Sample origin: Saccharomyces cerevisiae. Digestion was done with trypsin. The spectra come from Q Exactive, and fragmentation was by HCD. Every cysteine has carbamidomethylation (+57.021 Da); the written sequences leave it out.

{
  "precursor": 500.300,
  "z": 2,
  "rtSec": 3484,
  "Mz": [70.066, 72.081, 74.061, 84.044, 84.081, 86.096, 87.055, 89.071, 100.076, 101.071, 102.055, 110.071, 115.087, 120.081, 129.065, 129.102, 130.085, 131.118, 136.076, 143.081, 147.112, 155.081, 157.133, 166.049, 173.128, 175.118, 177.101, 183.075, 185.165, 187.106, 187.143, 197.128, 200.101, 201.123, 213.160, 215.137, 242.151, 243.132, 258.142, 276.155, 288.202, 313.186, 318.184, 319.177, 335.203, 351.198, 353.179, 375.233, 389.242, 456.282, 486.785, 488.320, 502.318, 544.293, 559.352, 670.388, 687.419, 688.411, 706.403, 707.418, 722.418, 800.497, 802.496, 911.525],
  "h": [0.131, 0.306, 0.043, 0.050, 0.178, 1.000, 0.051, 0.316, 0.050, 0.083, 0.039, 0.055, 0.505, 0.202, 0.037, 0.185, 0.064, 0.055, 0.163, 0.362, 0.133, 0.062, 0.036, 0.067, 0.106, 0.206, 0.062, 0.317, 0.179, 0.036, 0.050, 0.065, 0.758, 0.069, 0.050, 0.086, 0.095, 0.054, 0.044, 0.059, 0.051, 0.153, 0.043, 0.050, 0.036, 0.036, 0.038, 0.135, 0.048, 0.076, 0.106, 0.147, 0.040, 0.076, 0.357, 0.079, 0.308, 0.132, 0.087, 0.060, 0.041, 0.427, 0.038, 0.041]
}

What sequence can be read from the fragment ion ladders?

Given a precursor m/z of 500.300 and a charge of 2+, the neutral mass equals 998.585 Da.

y fragments, read from the C-terminus, starting with one water and one proton (19.018):
y1 175.118: +156.100 = R
y2 288.202: +113.084 = L/I
y3 375.233: +87.031 = S
y4 488.320: +113.087 = L/I
y5 559.352: +71.032 = A
y6 687.419: +128.067 = Q
y7 800.497: +113.078 = L/I
From the final y ion to the full peptide (MH+): 199.10 = possibly A + Q (order not shown)

The b series goes from the N-terminus, and its starting value is a proton (1.007):
b2 200.101: +199.094 = possibly A + Q (order not shown)
b3 313.186: +113.085 = L/I

These singly charged ions give only part of the sequence: [gap 199.094]LQALSLR. Read L as L or I.

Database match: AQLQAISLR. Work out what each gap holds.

The gap of 199.094 is AQ, calculated 199.096.
Its calculated mass is 998.587 Da, and the precursor gives 998.585.

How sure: confident, 99%
Assignments:
imm. Q-NH3	84.044
imm. L/I	86.096
imm. Q	101.071
int(IS-CO)	173.128
y1	175.118
b2-NH3	183.075
b2	200.101
int(IS)	201.123
int(QL)	242.151
y2	288.202
b3	313.186
y6-H2O++	335.203
y3	375.233
y4	488.320
y5	559.352
y6-NH3	670.388
y6	687.419
y7	800.497
y8-NH3	911.525